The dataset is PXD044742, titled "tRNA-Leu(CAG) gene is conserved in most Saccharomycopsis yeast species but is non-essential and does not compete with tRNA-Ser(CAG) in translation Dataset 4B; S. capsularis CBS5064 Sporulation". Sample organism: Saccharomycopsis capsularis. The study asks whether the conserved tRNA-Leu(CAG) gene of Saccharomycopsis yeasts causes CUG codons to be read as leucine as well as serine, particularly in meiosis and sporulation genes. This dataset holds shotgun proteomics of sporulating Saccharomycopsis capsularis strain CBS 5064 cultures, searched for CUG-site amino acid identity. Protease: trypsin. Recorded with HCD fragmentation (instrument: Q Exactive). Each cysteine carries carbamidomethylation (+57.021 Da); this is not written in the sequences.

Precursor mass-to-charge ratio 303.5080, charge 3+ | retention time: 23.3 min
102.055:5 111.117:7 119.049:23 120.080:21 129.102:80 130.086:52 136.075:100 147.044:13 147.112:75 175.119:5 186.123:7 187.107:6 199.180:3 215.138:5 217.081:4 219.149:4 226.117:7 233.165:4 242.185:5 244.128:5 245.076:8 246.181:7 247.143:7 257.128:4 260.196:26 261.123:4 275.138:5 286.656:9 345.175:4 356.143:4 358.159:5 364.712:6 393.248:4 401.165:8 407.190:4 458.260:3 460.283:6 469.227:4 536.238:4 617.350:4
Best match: YKDEIIK - confident
Modifications: none; Explained intensity: 69%; Bond coverage: 5 of 6; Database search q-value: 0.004; From protein: dihydrolipoyllysine-residue succinyltransferase (DASC09_058470, A0AAV5QUA5)
Explained peaks: 136.08 -> Y immonium, 129.10 -> y1-H2O+, 147.11 -> y1+, 130.09 -> y1-NH3+, 260.20 -> y2+, 245.08 -> int DE, 364.71 -> y6-NH3++, 244.13 -> int KD, 358.16 -> int DEI, 102.06 -> E immonium, 275.14 -> b2-NH3+, 242.19 -> y2-H2O+, 617.35 -> y5+, 217.08 -> int DE-CO, 407.19 -> b3+, 536.24 -> b4+